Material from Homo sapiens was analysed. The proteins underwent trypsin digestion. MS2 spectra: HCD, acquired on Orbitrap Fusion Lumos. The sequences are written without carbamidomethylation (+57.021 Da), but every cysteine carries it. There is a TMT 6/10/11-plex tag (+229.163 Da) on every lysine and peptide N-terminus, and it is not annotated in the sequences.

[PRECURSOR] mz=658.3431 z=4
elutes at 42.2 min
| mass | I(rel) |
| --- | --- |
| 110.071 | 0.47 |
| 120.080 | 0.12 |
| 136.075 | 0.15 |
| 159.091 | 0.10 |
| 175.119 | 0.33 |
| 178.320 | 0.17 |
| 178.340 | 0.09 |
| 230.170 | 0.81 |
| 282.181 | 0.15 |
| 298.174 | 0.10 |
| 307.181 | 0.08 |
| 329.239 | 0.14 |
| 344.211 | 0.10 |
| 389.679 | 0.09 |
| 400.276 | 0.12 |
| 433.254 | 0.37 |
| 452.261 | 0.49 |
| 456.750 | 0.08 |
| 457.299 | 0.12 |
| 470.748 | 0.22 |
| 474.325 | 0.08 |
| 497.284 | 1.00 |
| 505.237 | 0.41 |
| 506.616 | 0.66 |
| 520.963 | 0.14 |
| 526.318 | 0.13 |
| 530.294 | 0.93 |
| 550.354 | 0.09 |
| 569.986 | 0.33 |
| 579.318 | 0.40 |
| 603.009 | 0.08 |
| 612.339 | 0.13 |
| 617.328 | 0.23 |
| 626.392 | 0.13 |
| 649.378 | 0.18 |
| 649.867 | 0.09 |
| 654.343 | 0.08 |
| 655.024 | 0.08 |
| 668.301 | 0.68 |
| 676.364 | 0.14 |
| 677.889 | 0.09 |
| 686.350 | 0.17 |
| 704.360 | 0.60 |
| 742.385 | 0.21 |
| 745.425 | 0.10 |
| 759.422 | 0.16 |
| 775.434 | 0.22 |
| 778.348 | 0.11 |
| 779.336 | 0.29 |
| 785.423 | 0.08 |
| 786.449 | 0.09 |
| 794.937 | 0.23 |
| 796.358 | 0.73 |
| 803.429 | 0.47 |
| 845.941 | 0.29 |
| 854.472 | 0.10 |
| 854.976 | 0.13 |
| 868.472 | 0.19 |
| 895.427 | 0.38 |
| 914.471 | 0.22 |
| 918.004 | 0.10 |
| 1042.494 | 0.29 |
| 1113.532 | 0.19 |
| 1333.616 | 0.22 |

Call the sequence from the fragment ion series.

Precursor (4+) at m/z 658.3431: neutral mass 2629.343 Da.

We read the y series from the C-terminus, starting from water plus a proton (19.018):
y1 175.119: +156.101 = R
y? 505.237: +330.118 = a gap, not read here
y? 668.301: +163.064 = Y
y? 796.358: +128.057 = Q
y? 895.427: +99.069 = V
y? 1042.494: +147.067 = F
y? 1113.532: +71.038 = A
y? 1333.616: +220.084 = a gap, perhaps G + Y
Step from the final y ion to the whole peptide (MH+): 1296.73 = a gap, not read here

The b series is read from the N-terminus and starts from a proton (1.007):
b1 329.239: +328.232 = V with the terminal +229.16
b2 400.276: +71.037 = A
b3 457.299: +57.023 = G
b4 617.328: +160.029 = C(+57.02)
b5 704.360: +87.032 = S
b6 803.429: +99.069 = V

Across the two ladders, b 803.429 to the complement of y 1333.616: 494.31 = a gap, perhaps H + K(+229.16)

Result: VAGCSV<494.31><220.084>AFVQY<330.118>R, incomplete where a mass is shown.

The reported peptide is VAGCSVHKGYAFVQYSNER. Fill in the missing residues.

Gap 494.31 -> HK[+229.1629] (494.317)
Gap 220.084 -> GY (220.085)
Gap 330.118 -> SNE (330.118)
Whole peptide: calculated 2629.348 Da, measured 2629.343.

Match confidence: near certain, 99%
Fragment annotation:
- y_1, 175.12
- y_4, 505.24
- y_5, 668.30
- y_6, 796.36
- y_7, 895.43
- y_8, 1042.49
- y_9, 1113.53
- y_11, 1333.62
- y_12^2, 845.94
- y_13^2, 914.47
- b_1, 329.24
- b_2, 400.28
- b_3, 457.30
- b_4, 617.33
- b_5, 704.36
- b_6, 803.43
- b_7^2, 470.75
- b_8^2, 649.38
- b_8^3, 433.25
- b_9^2, 677.89
- b_9^3, 452.26
- b_10^2, 759.42
- b_10^3, 506.62
- b_11^2, 794.94
- b_11^3, 530.29
- b_12^2, 868.47
- b_12^3, 579.32
- b_13^2, 918.00
- b_13^3, 612.34
- b_14^3, 655.02
- y_6-18, 778.35
- y_6-17, 779.34
- y_6-18^2, 389.68
- b_5-18, 686.35
- b_6-18, 785.42
- a_5, 676.36
- a_6, 775.43
- immonium H, 110.07
- immonium F, 120.08
- immonium Y, 136.08
- whole tag, 230.17